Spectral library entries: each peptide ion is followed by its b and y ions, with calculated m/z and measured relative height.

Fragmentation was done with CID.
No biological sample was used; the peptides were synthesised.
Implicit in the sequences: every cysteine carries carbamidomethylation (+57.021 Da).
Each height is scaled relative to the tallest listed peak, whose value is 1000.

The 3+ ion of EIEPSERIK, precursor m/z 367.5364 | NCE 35
130.602   93 [y2^2]
147.113   74 [y1]
208.653   56 [y3^2]
260.197   37 [y2]
273.174   37 [y4^2]
316.690   315 [y5^2]
365.216   74 [y6^2]
416.298   130 [y3]
421.206   537 [b7^2]
429.738   1000 [y7^2]
469.229   56 [b4]
477.748   185 [b8^2]
486.280   111 [y8^2]
545.341   296 [y4]
632.373   556 [y5]

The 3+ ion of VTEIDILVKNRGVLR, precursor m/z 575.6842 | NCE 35
201.123   30 [b2]
330.166   20 [b3]
357.722   50 [y6^2]
421.770   30 [y7^2]
471.304   30 [y8^2]
506.308   70 [b9^2]
527.846   80 [y9^2]
558.277   30 [b5]
563.329   20 [b10^2]
584.388   60 [y10^2]
641.380   220 [b11^2]
671.361   10 [b6]
698.443   200 [y12^2]
714.437   70 [y6]
762.965   1000 [y13^2]
775.967   10 [b14^2]
813.489   480 [y14^2]

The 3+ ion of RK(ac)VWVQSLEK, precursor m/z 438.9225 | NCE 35
147.113   70 [y1]
213.645   40 [b3^2]
276.155   50 [y2]
302.669   160 [y5^2]
306.684   530 [b4^2]
327.214   30 [b2]
352.203   190 [y6^2]
356.219   1000 [b5^2]
389.239   80 [y3]
420.248   500 [b6^2]
426.282   410 [b3]
445.243   60 [y7^2]
463.764   70 [b7^2]
476.271   380 [y4]
520.306   70 [b8^2]
584.827   170 [b9^2]
604.330   920 [y5]
612.362   480 [b4]
703.398   240 [y6]
711.430   110 [b5]
889.478   20 [y7]

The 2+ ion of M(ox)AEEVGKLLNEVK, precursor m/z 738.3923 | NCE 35
219.080   60 [b2]
246.181   160 [y2]
348.122   210 [b3]
358.221   150 [y6^2]
375.224   50 [y3]
381.179   20 [b7^2]
422.269   10 [y7^2]
437.721   10 [b8^2]
450.779   20 [y8^2]
477.165   310 [b4]
489.267   290 [y4]
494.263   60 [b9^2]
500.314   70 [y9^2]
551.284   70 [b10^2]
564.835   100 [y10^2]
576.233   180 [b5]
602.351   330 [y5]
615.805   190 [b11^2]
629.356   340 [y11^2]
633.255   110 [b6]
664.875   90 [y12^2]
665.340   150 [b12^2]
715.435   510 [y6]
761.350   80 [b7]
843.530   220 [y7]
874.434   220 [b8]
900.551   1000 [y8]
987.518   180 [b9]
999.620   480 [y9]
1101.561   70 [b10]
1128.662   300 [y10]
1230.604   300 [b11]
1257.705   100 [y11]
1328.742   40 [y12]
1329.672   190 [b12]

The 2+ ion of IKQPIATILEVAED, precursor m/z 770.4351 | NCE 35
242.186   60 [b2]
263.087   70 [y2]
334.124   220 [y3]
370.245   260 [b3]
433.193   150 [y4]
467.298   60 [b4]
489.821   20 [b9^2]
554.342   70 [b10^2]
562.235   260 [y5]
580.382   330 [b5]
603.876   220 [b11^2]
639.395   280 [b12^2]
651.419   410 [b6]
675.320   450 [y6]
703.916   660 [b13^2]
713.893   90 [y13^2]
752.466   640 [b7]
788.404   130 [y7]
865.551   580 [b8]
889.451   280 [y8]
960.488   300 [y9]
978.635   510 [b9]
1073.573   20 [y10]
1107.677   570 [b10]
1170.625   400 [y11]
1206.746   1000 [b11]
1277.783   570 [b12]
1298.684   280 [y12]

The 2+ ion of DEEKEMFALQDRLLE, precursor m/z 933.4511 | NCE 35
374.119   100 [b3]
479.272   20 [y8^2]
490.705   10 [b8^2]
502.214   70 [b4]
530.330   420 [y4]
611.276   20 [b10^2]
618.326   10 [y10^2]
631.257   290 [b5]
645.357   340 [y5]
668.790   20 [b11^2]
682.848   40 [y11^2]
746.895   730 [y12^2]
762.297   210 [b6]
773.415   500 [y6]
803.383   600 [b13^2]
811.416   720 [y13^2]
859.925   1000 [b14^2]
875.938   630 [y14^2]
886.499   590 [y7]
909.366   200 [b7]
957.536   840 [y8]
980.403   170 [b8]
1093.487   230 [b9]
1104.605   740 [y9]
1221.546   120 [b10]
1235.645   700 [y10]
1336.573   220 [b11]
1364.688   530 [y11]
1492.674   50 [b12]
1605.758   20 [b13]

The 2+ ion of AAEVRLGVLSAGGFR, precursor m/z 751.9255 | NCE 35
272.124   20 [b3]
371.193   10 [b4]
436.230   20 [y4]
507.267   20 [y5]
527.294   60 [b5]
566.833   10 [y11^2]
594.299   60 [y6]
616.367   1000 [y12^2]
640.378   10 [b6]
680.888   30 [y13^2]
697.399   20 [b7]
707.383   100 [y7]
716.407   20 [y14^2]
796.468   40 [b8]
806.452   30 [y8]
863.473   170 [y9]
909.552   50 [b9]
976.557   180 [y10]
996.584   30 [b10]
1067.621   30 [b11]
1124.642   20 [b12]
1181.664   30 [b13]
1328.732   30 [b14]

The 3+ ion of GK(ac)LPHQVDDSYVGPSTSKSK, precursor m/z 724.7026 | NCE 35
228.134   60 [b2]
234.145   10 [y2]
341.218   70 [b3]
367.706   50 [y7^2]
396.217   110 [y8^2]
445.751   80 [y9^2]
449.272   20 [y4]
516.759   10 [b9^2]
527.282   20 [y10^2]
550.320   30 [y5]
560.275   40 [b10^2]
570.798   90 [y11^2]
575.330   30 [b5]
628.312   120 [y12^2]
637.352   30 [y6]
641.807   110 [b11^2]
685.825   20 [y13^2]
691.341   90 [b12^2]
703.389   40 [b6]
734.404   190 [y7]
735.360   60 [y14^2]
791.426   550 [y8]
799.389   30 [y15^2]
802.457   30 [b7]
867.918   70 [y16^2]
890.494   170 [y9]
916.445   1000 [y17^2]
917.484   190 [b8]
972.987   260 [y18^2]
1013.497   40 [b19^2]
1032.511   60 [b9]
1053.557   20 [y10]
1119.543   50 [b10]
1140.589   20 [y11]
1255.616   10 [y12]
1282.606   80 [b11]
1381.675   60 [b12]
1438.696   20 [b13]

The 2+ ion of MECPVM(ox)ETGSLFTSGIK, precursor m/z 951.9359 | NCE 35
317.218   10 [y3]
404.250   30 [y4]
421.121   110 [b3]
505.298   60 [y5]
617.242   40 [b5]
643.818   10 [y12^2]
652.366   100 [y6]
693.353   20 [y13^2]
741.879   230 [y14^2]
764.278   80 [b6]
765.451   60 [y7]
821.894   1000 [y15^2]
852.483   60 [y8]
886.416   30 [y16^2]
893.320   70 [b7]
909.504   170 [y9]
994.368   50 [b8]
1010.552   160 [y10]
1051.389   20 [b9]
1138.421   30 [b10]
1139.594   160 [y11]
1251.505   40 [b11]
1286.630   180 [y12]
1385.698   30 [y13]
1398.574   40 [b12]
1482.751   370 [y14]
1499.621   20 [b13]
1586.654   10 [b14]
1642.781   20 [y15]
1643.675   20 [b15]
1756.759   20 [b16]

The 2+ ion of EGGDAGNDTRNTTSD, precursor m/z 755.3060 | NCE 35
221.077   149 [y2]
244.093   21 [b3]
322.124   277 [y3]
359.120   85 [b4]
397.686   21 [y7^2]
423.172   170 [y4]
430.157   128 [b5]
487.178   128 [b6]
537.215   298 [y5]
576.250   426 [y11^2]
594.747   255 [b12^2]
601.221   106 [b7]
633.763   128 [y12^2]
645.271   915 [b13^2]
662.274   660 [y13^2]
688.787   766 [b14^2]
690.785   149 [y14^2]
693.316   447 [y6]
716.248   617 [b8]
794.364   681 [y7]
817.296   85 [b9]
909.391   532 [y8]
973.397   404 [b10]
1023.434   277 [y9]
1080.455   1000 [y10]
1087.440   340 [b11]
1151.492   447 [y11]
1188.488   277 [b12]
1289.535   128 [b13]
1380.562   21 [y14]